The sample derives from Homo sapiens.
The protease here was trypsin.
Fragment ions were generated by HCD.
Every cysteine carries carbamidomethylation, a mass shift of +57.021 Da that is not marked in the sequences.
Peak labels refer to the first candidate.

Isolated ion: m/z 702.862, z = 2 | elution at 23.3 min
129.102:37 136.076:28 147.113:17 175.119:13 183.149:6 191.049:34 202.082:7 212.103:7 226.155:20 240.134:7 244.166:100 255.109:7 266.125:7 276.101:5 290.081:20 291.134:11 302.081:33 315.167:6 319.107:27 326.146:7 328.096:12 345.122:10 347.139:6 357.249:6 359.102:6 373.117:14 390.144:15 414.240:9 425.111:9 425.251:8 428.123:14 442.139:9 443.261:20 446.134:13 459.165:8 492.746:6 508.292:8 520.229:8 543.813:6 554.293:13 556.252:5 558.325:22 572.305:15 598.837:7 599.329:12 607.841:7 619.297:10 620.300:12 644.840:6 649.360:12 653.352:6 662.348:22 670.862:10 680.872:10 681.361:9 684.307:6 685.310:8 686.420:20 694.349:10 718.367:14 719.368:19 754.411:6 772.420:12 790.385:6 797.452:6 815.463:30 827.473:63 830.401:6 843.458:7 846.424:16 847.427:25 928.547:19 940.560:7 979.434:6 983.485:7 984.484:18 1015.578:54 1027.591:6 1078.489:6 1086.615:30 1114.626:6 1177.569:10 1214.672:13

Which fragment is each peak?
244.166	y2
1015.578	y10
129.102	y1-H2O
191.049	b1
302.081	b2-NH3
815.463	y8
1086.615	y11
319.107	b2
558.325	y6
686.420	y7
226.155	y2-H2O
928.547	y9
147.113	y1
390.144	b3
373.117	b3-NH3
1214.672	y12
599.329	y12-NH3++
694.349	prec-NH3++
670.862	prec-CH4SO++
459.165	b4-H2O
508.292	y10++
598.837	y12-H2O++
326.146	b3-CH4SO
607.841	y12++
255.109	b2-CH4SO
202.082	int. GGS
543.813	y11++
357.249	y3
797.452	y8-H2O
315.167	int. EKG

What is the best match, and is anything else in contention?
(+43.01)-M(+15.99)QASIEKGGSLPK
How sure: 99%

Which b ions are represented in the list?
b1, b2 and b3.

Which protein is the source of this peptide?
Nucleophosmin (NPM1, P06748), residues 251 to 263.